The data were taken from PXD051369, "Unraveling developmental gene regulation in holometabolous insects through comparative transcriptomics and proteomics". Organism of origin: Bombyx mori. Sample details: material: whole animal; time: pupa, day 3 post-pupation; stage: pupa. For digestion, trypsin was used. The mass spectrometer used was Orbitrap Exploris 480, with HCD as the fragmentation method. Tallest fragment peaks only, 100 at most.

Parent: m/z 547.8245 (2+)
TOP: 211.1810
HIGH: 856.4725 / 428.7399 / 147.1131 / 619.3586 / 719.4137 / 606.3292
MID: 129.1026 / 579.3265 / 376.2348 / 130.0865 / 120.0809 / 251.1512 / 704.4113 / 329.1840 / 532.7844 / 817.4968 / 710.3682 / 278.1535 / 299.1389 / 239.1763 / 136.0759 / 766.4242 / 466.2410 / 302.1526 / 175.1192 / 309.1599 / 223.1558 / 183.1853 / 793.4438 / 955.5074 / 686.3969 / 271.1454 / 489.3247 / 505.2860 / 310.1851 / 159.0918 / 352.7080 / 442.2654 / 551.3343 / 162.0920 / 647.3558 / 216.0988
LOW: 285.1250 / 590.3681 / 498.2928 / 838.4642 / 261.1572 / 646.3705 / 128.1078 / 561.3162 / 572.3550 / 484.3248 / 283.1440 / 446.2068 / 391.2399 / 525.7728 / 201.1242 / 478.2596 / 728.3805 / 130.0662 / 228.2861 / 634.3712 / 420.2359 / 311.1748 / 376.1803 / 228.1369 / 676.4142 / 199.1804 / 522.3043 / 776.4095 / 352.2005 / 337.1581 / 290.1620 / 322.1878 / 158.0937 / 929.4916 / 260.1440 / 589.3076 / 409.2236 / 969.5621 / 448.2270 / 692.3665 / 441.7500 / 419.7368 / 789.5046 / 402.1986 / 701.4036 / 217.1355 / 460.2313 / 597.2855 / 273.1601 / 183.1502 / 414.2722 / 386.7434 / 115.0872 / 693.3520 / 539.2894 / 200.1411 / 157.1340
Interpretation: (+26)-VIHLTNLMK (0.85)
Modifications: an acetaldehyde adduct on the N-terminus | Error: +2.4 ppm | Explained intensity: 62% | Bond coverage: 8 of 8 | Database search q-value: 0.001 | Observed mass: 1093.634 Da
Identified fragments: 129.1026 -> y1-H2O; 130.0865 -> y1-NH3; 147.1131 -> y1; 200.1411 -> internal-NL-CO; 211.1810 -> a2; 216.0988 -> internal-TN; 223.1558 -> internal-IH-CO; 228.1369 -> internal-NL; 239.1763 -> b2; 251.1512 -> internal-IH; 260.1440 -> y2-H2O; 278.1535 -> y2; 311.1748 -> internal-LTN-H2O; 329.1840 -> internal-LTN; 352.2005 -> internal-HLT; 352.7080 -> b6²⁺; 376.2348 -> b3; 391.2399 -> y3; 419.7368 -> y7-H2O²⁺; 428.7399 -> y7²⁺; 442.2654 -> internal-LTNL; 466.2410 -> internal-HLTN; 489.3247 -> b4; 505.2860 -> y4; 572.3550 -> b5-H2O; 589.3076 -> y5-NH3; 590.3681 -> b5; 606.3292 -> y5; 676.4142 -> a6; 686.3969 -> b6-H2O; 701.4036 -> y6-H2O; 704.4113 -> b6; 719.4137 -> y6; 789.5046 -> a7; 817.4968 -> b7; 838.4642 -> y7-H2O; 856.4725 -> y7; 969.5621 -> y8